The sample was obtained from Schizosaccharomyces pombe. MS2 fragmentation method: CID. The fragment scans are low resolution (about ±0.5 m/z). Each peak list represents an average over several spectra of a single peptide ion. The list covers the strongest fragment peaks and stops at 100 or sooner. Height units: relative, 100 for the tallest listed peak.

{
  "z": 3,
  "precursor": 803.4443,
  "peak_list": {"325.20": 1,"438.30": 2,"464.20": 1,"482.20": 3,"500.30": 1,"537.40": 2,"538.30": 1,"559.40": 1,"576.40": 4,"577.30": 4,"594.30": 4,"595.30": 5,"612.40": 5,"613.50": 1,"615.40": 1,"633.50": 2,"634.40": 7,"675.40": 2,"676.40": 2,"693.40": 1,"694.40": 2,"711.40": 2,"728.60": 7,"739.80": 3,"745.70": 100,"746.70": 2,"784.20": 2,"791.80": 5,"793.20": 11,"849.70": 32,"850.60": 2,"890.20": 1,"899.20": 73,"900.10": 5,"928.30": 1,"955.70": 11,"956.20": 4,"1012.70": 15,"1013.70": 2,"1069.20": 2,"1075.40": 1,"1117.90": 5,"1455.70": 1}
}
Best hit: SSPLNIVIEPAVLFSILDHSTR
Confidence in the match: firm
PTMs: none
Calculated monoisotopic mass: 2407.3111 Da
Species: Schizosaccharomyces pombe
Order not shown by the fragments: P3-L4, E9-R22
Ions assigned: [(745.70, "y20(3+)"), (899.20, "y16(2+)"), (849.70, "y15(2+)"), (1012.70, "y18(2+)"), (955.70, "y17(2+)"), (793.20, "y14(2+)"), (612.40, "b6"), (694.40, "b7-NH3"), (613.50, "b6+i")]